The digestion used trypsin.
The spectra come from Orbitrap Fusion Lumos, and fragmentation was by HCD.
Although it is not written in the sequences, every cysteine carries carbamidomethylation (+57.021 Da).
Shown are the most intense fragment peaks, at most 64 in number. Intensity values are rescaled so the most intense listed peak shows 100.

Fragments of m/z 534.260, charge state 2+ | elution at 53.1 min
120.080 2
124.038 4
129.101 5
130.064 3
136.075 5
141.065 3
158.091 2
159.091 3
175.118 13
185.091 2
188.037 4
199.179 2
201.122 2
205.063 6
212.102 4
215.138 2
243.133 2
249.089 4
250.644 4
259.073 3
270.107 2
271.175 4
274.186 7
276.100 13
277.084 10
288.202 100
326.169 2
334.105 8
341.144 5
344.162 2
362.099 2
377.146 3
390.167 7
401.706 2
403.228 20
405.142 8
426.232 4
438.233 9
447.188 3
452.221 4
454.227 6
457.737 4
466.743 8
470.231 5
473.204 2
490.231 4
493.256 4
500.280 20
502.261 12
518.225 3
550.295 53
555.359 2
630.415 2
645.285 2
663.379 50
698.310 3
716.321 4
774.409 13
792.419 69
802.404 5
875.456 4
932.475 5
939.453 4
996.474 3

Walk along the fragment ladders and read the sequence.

Precursor m/z = 534.260, charge = 2+, neutral mass = 1066.505 Da.

From the C-terminus, the y series, with water plus one proton (19.018) as its origin:
y1 175.118: +156.100 = R
y2 288.202: +113.084 = L/I
y3 403.228: +115.026 = D
y4 550.295: +147.067 = F
y5 663.379: +113.084 = L/I
y6 792.419: +129.040 = E
y7 939.453: +147.034 = M(+15.99)
y8 996.474: +57.021 = G
MH+ - last y ion: 71.04 = A

b-ion ladder, read starting at the N-terminus, from a single proton (1.007):
b? 276.100: +275.093 = possibly M(+15.99) + Q (order not shown)
b? 405.142: +129.042 = E
b? 518.225: +113.083 = L/I

The spectrum is assigned to AGM(+15.99)ELFDLR, calculated mass 1066.512 Da. Telling L from I takes more than these masses.

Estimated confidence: 99%
Matched peaks: 175.12 y1; 288.20 y2; 403.23 y3; 550.30 y4; 663.38 y5; 792.42 y6; 939.45 y7; 470.23 y7²⁺; 996.47 y8; 276.10 b3; 405.14 b4; 518.23 b5; 158.09 y1-NH3; 271.18 y2-NH3; 774.41 y6-H2O; 875.46 y7-CH4SO; 438.23 y7-CH4SO²⁺; 932.48 y8-CH4SO; 490.23 y8-NH3²⁺; 212.10 b3-CH4SO; 341.14 b4-CH4SO; 454.23 b5-CH4SO; 716.32 b7-CH4SO; 377.15 a4; 502.26 p-CH4SO²⁺; 205.06 internal GM(+15.99); 215.14 internal EL-CO; 243.13 internal EL; 249.09 internal M(+15.99)E-CO; 259.07 internal M(+15.99)E-H2O; 277.08 internal M(+15.99)E; 334.11 internal GM(+15.99)E; 390.17 internal M(+15.99)EL; 447.19 internal GM(+15.99)EL; 120.08 immonium F